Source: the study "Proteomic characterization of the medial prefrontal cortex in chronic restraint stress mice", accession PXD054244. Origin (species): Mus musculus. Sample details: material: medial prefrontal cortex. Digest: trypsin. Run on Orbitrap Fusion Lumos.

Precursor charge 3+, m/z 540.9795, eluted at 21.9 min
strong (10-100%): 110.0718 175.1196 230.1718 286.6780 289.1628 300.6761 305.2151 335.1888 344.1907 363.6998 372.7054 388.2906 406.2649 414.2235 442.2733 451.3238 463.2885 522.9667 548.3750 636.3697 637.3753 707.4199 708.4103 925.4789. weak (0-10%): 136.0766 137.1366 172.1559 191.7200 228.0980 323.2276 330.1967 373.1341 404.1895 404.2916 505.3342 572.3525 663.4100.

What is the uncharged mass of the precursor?
1619.917 Da = 3 × (m/z − 1.00728).

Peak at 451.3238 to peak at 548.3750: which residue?
That is a gap of 97.0512, so it matches proline (P) (residue mass 97.0528).

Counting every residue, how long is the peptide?
10 residues long.

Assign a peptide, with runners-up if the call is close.
(tmtpro)-TGHSGTLDPK(tmtpro) (0.99)

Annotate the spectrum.
mz,ion
110.0718,imm. H
548.3750,y(2)
300.6761,b(3)²⁺
463.2885,b(2)
451.3238,y(1)
344.1907,b(4)²⁺
414.2235,b(6)-H2O²⁺
305.2151,cleaved tag
372.7054,b(5)²⁺
363.6998,b(5)-H2O²⁺
406.2649,b(1)
335.1888,b(4)-H2O²⁺
663.4100,y(3)
572.3525,a(3)

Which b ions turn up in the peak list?
b1, b2, b3, b4 and b5.

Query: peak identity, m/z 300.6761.
mz=300.6761; ion=b(3)²⁺; description=the first 3 residues (TGH), charge 2+

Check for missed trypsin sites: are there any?
None were missed.